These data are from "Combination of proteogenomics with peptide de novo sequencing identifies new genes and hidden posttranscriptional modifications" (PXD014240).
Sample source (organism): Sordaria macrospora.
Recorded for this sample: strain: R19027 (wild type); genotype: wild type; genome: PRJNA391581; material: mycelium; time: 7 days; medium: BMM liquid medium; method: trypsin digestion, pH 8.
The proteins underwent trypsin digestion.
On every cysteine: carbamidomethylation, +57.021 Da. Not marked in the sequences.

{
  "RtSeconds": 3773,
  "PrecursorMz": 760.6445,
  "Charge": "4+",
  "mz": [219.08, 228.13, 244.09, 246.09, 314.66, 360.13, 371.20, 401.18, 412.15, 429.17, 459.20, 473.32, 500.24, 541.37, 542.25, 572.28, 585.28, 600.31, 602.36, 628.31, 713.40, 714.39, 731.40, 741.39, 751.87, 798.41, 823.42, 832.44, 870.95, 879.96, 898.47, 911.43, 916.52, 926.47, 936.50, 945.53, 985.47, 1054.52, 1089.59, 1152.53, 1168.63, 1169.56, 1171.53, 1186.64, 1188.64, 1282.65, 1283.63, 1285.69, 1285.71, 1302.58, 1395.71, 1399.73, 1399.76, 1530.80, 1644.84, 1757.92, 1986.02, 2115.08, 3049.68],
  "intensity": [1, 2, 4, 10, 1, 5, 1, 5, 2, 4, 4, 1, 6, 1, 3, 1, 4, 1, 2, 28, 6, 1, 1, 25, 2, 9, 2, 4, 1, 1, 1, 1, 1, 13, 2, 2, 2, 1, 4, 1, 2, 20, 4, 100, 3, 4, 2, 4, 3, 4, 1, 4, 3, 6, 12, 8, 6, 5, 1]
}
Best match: REDVQIGQQDLLNMNVPGSITEEGIRK
Posterior probability: 99%
Modifications: none
Theoretical neutral mass: 3038.5455 Da
Share of listed intensity explained: 87%
Bonds covered: 20 of 26
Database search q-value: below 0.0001
Neutral mass: 3038.549 Da
Peak labels:
228.13,int VQ
244.09,int QD
246.09,int NM
314.66,b5^2+
360.13,int NMN
371.20,b6^2+
401.18,b3
429.17,int GQQD
459.20,int NMNV
473.32,y4
500.24,b4
585.28,b10^2+
600.31,a5
602.36,y5
628.31,b5
713.40,y6-H2O
714.39,y6-NH3
731.40,y6
741.39,b6
798.41,b7
832.44,y7
870.95,y16-NH3^2+
898.47,a8
926.47,b8
945.53,y8
1054.52,b9
1089.59,y10
1152.53,b10-NH3
1168.63,y11-H2O
1169.56,b10
1186.64,y11
1282.65,b11
1285.71,y12
1395.71,b12
1399.76,y13
1530.80,y14
1644.84,y15
1757.92,y16
1986.02,y18